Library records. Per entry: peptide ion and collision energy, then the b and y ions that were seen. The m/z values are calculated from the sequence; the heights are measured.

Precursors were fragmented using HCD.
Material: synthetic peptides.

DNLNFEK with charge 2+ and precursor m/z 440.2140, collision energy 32
147.113	78	y1
230.077	100	b2
276.155	45	y2
325.679	1	y5²⁺
343.161	7	b3
423.224	76	y3
457.204	2	b4
537.267	79	y4
604.273	2	b5
650.351	73	y5
764.394	5	y6

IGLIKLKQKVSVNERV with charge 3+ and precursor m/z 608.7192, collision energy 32
118.086	18	y1
171.113	29	b2
284.197	42	b3
465.772	9	y8²⁺
511.858	16	b9²⁺
517.273	16	y4
525.376	5	b5
561.392	18	b10²⁺
593.849	14	y10²⁺
616.341	16	y5
638.460	9	b6
650.391	25	y11²⁺
703.373	100	y6
714.438	53	y12²⁺
770.980	37	y13²⁺
802.442	45	y7
827.522	12	y14²⁺
856.033	40	y15²⁺
930.537	18	y8
1058.595	14	y9

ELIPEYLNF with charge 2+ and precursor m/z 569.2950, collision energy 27
166.086	100	y1
243.134	47	b2
280.129	29	y2
356.218	14	b3
745.377	37	b6
782.372	44	y6

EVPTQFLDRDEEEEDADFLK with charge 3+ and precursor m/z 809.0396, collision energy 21
147.113	8	y1
229.118	31	b2
548.246	2	y9²⁺
593.329	4	y5
708.356	8	y6
748.331	7	y12²⁺
794.860	4	b13²⁺
805.844	7	y13²⁺
837.399	5	y7
862.386	17	y14²⁺
935.921	28	y15²⁺
966.441	8	y8
999.950	9	y16²⁺
1050.474	10	y17²⁺
1099.000	100	y18²⁺

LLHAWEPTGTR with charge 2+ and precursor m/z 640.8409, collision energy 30
175.119	4	y1
227.175	2	b2
276.167	1	y2
333.188	1	y3
364.234	40	b3
434.236	1	y4
435.271	14	b4
527.757	100	y9²⁺
531.289	30	y5
584.299	12	y10²⁺
621.351	5	b5
660.331	18	y6
750.393	4	b6
846.410	63	y7
917.448	67	y8
1054.506	13	y9
1106.563	1	b10

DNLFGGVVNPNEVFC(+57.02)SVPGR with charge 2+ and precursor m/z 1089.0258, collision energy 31
175.119	31	y1
230.077	53	b2
329.193	100	y3
343.161	30	b3
515.294	14	y5
675.324	23	y6
822.393	21	y7
921.461	16	y8
1261.599	83	y11
1375.642	52	y12
1474.711	49	y13
1573.779	10	y14
1630.801	15	y15
1687.822	22	y16

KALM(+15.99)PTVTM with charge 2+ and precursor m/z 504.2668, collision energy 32
150.058	100	y1
200.139	2	b2
251.106	85	y2
313.223	10	b3
329.683	10	b6²⁺
429.741	6	b8²⁺
460.259	21	b4
548.275	6	y5
557.312	3	b5
658.359	15	b6
757.428	43	b7
858.475	13	b8

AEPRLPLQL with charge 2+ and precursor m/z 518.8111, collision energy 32
132.102	25	y1
201.087	41	b2
260.160	11	y2
332.692	10	b6²⁺
418.771	4	y7²⁺
453.264	6	b8²⁺
454.241	6	b4
470.297	4	y4
567.325	19	b5
777.462	60	b7
836.535	100	y7
905.520	18	b8

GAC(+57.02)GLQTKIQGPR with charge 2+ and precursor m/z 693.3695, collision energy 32
129.066	2	b2
175.119	6	y1
272.172	2	y2
289.096	7	b3
329.193	12	y3
346.118	9	b4
457.252	16	y4
459.202	10	b5
520.814	2	y9²⁺
549.325	13	y10²⁺
570.336	19	y5
587.261	2	b6
629.340	100	y11²⁺
664.859	5	y12²⁺
688.308	1	b7
698.431	15	y6
799.478	38	y7
927.537	38	y8
929.487	6	b9
1040.621	8	y9
1057.546	2	b10
1097.643	22	y10

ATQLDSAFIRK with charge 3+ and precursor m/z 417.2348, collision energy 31
147.113	10	y1
173.092	34	b2
208.653	2	y3²⁺
282.187	16	y4²⁺
301.151	3	b3
303.214	26	y2
317.705	12	y5²⁺
361.221	41	y6²⁺
414.235	1	b4
416.298	55	y3
418.735	42	y7²⁺
475.277	31	y8²⁺
539.306	8	y9²⁺
563.366	100	y4
589.830	5	y10²⁺
616.294	1	b6
634.404	47	y5
721.436	67	y6
836.462	80	y7
949.547	27	y8